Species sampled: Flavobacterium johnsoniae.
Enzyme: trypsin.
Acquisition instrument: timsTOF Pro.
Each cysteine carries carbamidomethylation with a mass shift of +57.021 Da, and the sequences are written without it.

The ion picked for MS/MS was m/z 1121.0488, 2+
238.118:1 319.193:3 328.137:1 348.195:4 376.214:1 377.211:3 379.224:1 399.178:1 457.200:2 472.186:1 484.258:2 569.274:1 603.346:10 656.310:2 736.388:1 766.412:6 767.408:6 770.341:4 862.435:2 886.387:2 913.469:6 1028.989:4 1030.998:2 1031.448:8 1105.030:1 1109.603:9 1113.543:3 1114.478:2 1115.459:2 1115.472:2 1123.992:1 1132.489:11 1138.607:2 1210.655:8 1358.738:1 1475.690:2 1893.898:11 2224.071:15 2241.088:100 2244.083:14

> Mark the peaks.
* 319.193 = y3+ +ATK
* 376.214 = y4+ +G
* 603.346 = y6+ +LN
* 766.412 = y7+ +Y
* 913.469 = y8+ +F
* 1109.603 = y10+ +PV
* 1210.655 = y11+ +T
* 736.388 = y13++ +NF
* 1893.898 = y17+
* 1028.989 = y18++ +Y
* 348.195 = b3+ +LAY
* 770.341 = b7+
* 1031.448 = b9+ +NF
* 1132.489 = b10+ +T
* 1475.690 = b13+ +PVF
* 1114.478 = b10-H2O+
* 1115.472 = b10-NH3+
* 2241.088 = precursor+

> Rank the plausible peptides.
1) LAYYGSDNFTPVFYLNGATK (0.99)

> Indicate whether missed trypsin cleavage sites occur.
No.

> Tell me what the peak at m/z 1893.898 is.
m/z 1893.898 is due to y17+, that is, the last 17 residues (YGSDNFTPVFYLNGATK), charge 1+.

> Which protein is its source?
TonB-linked outer membrane protein, SusC/RagA family (SAMN05444388_101374, A0A1M5GE35), residues 480 to 499.

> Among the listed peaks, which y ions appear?
y3, y4, y6, y7, y8, y10, y11, y13, y17 and y18.